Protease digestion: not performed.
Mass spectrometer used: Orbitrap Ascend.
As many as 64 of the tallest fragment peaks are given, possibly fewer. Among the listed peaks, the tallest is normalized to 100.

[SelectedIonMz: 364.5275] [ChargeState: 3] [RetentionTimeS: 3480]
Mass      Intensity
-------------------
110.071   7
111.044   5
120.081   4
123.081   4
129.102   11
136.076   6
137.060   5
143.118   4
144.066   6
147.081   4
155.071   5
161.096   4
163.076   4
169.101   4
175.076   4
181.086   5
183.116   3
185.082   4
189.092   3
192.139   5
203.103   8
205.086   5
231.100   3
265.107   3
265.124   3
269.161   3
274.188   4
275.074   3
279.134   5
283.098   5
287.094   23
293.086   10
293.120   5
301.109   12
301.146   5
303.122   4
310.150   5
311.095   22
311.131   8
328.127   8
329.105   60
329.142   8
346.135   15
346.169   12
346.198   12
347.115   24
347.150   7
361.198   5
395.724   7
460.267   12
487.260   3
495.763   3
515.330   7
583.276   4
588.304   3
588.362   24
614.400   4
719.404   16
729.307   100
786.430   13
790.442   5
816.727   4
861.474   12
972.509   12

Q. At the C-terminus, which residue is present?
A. That is tryptophan (W).

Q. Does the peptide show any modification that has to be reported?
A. No modifications to list.

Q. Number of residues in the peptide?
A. It contains 9 residues.

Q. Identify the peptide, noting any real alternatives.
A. {"TEAAMKVRW": 0.99}

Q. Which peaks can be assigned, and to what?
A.
mz,ion
588.362,y_4
719.404,y_5
972.509,y_8-H2O
861.474,y_7
460.267,y_3
203.103,a_2
395.724,y_6++
790.442,y_6
361.198,y_2
231.100,b_2
495.763,y_8++